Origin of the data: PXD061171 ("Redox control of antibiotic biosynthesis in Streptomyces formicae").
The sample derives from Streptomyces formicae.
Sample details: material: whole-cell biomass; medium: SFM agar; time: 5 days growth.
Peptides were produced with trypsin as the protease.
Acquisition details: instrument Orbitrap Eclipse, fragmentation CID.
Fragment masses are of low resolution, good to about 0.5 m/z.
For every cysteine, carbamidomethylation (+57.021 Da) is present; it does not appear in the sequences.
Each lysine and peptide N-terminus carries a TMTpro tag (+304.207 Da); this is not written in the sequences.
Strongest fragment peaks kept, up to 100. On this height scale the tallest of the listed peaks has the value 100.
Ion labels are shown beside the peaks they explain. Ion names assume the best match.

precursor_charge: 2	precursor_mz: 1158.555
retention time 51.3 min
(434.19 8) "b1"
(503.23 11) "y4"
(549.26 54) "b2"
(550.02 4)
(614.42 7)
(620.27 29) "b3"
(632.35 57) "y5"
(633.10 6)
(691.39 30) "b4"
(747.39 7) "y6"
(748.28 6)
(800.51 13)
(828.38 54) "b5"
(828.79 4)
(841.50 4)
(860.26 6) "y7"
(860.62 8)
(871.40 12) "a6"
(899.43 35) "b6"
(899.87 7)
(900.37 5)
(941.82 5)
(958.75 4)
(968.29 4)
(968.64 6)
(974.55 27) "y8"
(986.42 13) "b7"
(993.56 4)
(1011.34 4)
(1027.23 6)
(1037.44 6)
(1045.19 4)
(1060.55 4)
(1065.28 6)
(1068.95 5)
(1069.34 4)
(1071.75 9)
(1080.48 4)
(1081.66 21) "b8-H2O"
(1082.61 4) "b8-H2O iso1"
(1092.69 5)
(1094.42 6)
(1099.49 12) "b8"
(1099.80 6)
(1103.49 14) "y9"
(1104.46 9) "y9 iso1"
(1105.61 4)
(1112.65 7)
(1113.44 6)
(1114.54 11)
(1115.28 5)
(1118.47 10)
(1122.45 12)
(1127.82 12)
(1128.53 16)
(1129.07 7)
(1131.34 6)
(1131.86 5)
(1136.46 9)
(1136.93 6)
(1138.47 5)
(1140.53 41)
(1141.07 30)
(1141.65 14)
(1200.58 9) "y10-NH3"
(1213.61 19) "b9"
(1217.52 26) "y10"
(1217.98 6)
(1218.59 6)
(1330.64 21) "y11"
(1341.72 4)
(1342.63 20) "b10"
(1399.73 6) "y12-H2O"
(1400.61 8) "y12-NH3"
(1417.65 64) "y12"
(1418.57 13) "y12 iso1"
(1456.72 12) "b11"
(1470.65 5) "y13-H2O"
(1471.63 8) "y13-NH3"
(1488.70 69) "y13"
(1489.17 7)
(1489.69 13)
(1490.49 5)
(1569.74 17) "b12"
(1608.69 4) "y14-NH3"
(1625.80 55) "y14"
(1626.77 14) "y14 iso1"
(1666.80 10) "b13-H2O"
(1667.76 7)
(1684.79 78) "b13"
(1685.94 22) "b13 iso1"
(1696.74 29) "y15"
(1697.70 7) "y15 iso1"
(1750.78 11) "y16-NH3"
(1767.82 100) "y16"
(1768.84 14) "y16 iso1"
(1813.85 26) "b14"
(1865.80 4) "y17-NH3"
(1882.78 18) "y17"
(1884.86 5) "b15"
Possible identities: {"EDAAHASLNENLDEAEQR": "99%"}
Theoretical neutral mass: 2315.0950 Da; Explained intensity: 73%; Bonds covered: 15 of 17; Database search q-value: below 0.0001; Source protein: Uncharacterized protein (KY5_2563, A0A291Q775); Position in protein: 37-54; Observed mass: 2315.095 Da; Residues whose order the peaks leave open: E16-R18